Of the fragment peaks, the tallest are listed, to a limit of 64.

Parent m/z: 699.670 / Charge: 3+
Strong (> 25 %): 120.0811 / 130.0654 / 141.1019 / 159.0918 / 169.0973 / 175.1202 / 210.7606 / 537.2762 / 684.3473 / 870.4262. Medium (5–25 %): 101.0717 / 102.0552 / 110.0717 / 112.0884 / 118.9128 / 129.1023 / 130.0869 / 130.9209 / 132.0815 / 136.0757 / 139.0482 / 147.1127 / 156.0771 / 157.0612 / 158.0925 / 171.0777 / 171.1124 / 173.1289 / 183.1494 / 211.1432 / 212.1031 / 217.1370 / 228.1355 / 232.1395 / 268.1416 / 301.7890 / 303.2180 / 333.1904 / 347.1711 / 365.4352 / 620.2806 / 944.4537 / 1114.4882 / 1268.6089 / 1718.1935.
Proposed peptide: IPANYRDPNGEWFGFSAR, very likely, 90%
PTMs: none; Elemental formula: C96H133N27O27; Explained intensity: 62%; Cleavages seen: 6 of 17; Species: Cupriavidus necator; Neutral mass: 2095.988 Da
What each peak is:
immonium W 159.0918
y5 537.2762
immonium F 120.0811
y6 684.3473
internal-PA-CO 141.1019
y1 175.1202
internal-PA 169.0973
y7 870.4262
a2 183.1494
y3 333.1904
immonium Y 136.0757
immonium E 102.0552
y1-NH3 158.0925
internal-PN 212.1031
b2 211.1432
immonium R-NH3 112.0884

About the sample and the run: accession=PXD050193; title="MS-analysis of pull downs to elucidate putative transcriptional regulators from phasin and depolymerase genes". Material from Cupriavidus necator H16 was analysed. Sample conditions: strain: Re2058/pCB113 (derived from H16); material: promoter pull-down eluate from crude protein extract; medium: mineral salts medium with canola oil and urea; treatment: promoter DNA pull-down. Cleaved with trypsin. The experiment used Q Exactive HF as its mass spectrometer. Where isotope peaks gave a fragment's charge, it was converted to its singly charged m/z.